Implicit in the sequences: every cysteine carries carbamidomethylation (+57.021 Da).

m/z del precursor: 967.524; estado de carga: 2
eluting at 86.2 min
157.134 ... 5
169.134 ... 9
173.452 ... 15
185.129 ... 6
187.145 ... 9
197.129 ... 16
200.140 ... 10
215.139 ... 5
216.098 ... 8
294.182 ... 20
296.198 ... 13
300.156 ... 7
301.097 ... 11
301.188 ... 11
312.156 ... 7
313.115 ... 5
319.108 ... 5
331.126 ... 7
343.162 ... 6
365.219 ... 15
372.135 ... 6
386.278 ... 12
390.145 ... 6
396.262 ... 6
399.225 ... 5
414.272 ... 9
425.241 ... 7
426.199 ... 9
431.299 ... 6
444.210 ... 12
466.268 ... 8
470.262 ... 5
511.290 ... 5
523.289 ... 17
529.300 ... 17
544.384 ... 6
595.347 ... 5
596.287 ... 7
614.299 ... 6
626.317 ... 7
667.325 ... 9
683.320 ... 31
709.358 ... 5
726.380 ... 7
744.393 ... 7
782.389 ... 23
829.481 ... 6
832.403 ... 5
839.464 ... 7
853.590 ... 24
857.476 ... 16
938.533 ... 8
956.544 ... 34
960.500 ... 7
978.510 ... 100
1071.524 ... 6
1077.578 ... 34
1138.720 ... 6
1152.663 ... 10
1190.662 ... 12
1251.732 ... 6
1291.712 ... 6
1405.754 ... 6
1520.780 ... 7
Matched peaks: 978.510 is y9, 956.544 is b9, 1077.578 is y10, 683.320 is y6, 782.389 is y7, 294.182 is y2, 529.300 is b5, 523.289 is y5, 197.129 is internal VP, 857.476 is b8, 365.219 is y3, 296.198 is internal VPV, 444.210 is internal TIDN, 386.278 is a4, 1190.662 is y11, 301.188 is b3, 301.097 is internal CGT-H2O, 200.140 is b2, 1152.663 is b11, 187.145 is internal TI-CO, 414.272 is b4, 169.134 is internal VP-CO, 938.533 is b9-H2O, 216.098 is internal NT, 466.268 is y4, 839.464 is b8-H2O, 744.393 is b7, 960.500 is y9-H2O, 1520.780 is y14, 626.317 is b6-NH3, 726.380 is b7-H2O, 331.126 is internal DNT, 396.262 is b4-H2O, 1251.732 is b12, 614.299 is internal PVVCGT, 1405.754 is y13, 1291.712 is y12, 390.145 is internal CGTA, 829.481 is a8, 343.162 is internal IDN, 319.108 is internal CGT, 215.139 is internal TI, 313.115 is internal DNT-H2O, 511.290 is b5-H2O, 470.262 is b9-NH3++
Shortlist:
#1 KATIDNTIVPVVCGTAFK 99%
Elemental formula: C86H144N22O26S; Explained intensity: 80%; Backbone bonds with an ion: 14 of 17; Measured neutral mass: 1933.033 Da

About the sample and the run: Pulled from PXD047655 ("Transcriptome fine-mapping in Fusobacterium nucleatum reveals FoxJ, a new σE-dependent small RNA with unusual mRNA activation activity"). The biological material was derived from Fusobacterium nucleatum subsp. nucleatum ATCC 23726. Protease: trypsin. The fragmentation method was HCD, and the measurements were made on Orbitrap Fusion.